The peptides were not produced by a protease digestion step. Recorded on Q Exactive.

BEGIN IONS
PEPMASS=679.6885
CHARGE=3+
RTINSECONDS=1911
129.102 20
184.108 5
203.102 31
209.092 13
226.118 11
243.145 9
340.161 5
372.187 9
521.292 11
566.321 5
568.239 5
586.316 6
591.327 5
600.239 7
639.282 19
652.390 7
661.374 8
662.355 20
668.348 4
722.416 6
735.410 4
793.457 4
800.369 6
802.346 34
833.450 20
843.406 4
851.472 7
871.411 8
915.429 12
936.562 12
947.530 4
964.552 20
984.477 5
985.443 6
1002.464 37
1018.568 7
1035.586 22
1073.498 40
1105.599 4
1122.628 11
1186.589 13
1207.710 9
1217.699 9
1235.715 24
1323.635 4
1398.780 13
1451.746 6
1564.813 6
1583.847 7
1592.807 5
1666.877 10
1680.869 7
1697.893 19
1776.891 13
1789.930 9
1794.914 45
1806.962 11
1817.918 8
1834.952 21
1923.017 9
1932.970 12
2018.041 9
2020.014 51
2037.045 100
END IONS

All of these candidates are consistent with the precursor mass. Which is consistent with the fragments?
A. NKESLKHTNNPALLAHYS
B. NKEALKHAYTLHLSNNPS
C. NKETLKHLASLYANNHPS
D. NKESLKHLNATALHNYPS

C
Matched b and y ion counts: 5 for A, 7 for B, 28 for C and 7 for D.

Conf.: confident
Peak labels: 2037.05 [precursor], 1794.91 [y16], 1073.50 [y10], 1002.46 [y9], 802.35 [y7], 203.10 [y2], 1235.72 [b11], 1035.59 [b9], 1834.95 [b16], 833.45 [y15^2], 964.55 [b8], 1697.89 [b15], 639.28 [y6], 1186.59 [y11], 1776.89 [y16-H2O], 1398.78 [b12], 936.56 [a8], 915.43 [y8], 1122.63 [b10], 226.12 [b2-NH3], 1806.96 [a16], 372.19 [b3], 1923.02 [y17], 1217.70 [b11-H2O], 243.15 [b2], 1207.71 [a11], 1817.92 [b16-NH3], 1680.87 [b15-NH3], 1583.85 [b14], 1018.57 [b9-NH3], 851.47 [b7], 586.32 [b5], 985.44 [y9-NH3], 1564.81 [y14], 1451.75 [y13], 340.16 [y3], 568.24 [y5], 947.53 [b8-NH3], 735.41 [b13^2], 1323.64 [y12], 1105.60 [b10-NH3]